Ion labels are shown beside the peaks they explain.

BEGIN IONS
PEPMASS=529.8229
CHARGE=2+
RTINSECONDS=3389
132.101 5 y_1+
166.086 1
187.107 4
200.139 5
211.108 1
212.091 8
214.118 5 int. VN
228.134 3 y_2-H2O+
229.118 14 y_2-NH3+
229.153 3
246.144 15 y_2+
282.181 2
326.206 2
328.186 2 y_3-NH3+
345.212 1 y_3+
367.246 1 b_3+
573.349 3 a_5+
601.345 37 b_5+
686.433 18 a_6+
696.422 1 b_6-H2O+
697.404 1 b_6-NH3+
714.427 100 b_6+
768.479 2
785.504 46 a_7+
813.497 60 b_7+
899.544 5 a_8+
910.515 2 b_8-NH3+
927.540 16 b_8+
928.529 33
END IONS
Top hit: RPIYALVNL (99%)
PTMs: none; Calculated mass: 1057.6284 Da; Error: +2.7 ppm; Explained intensity: 85%; Cleavages seen: 5 of 8; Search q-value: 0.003; From protein: Non-structural maintenance of chromosomes element 1 homolog (NSMCE1, Q8WV22); Organism: Homo sapiens

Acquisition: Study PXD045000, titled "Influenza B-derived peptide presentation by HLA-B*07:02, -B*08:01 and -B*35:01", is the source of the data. Source organism: Homo sapiens. Conditions of this sample: strain: C1R.B*07:02; material: B-lymphoblastoid cells; genotype: transfected with HLA-B*07:02; treatment: uninfected; extract: HLA class I peptides immunopurified with W6/32 antibody; fraction: pool 9. No protease was added before measurement. Data were collected on Q Exactive.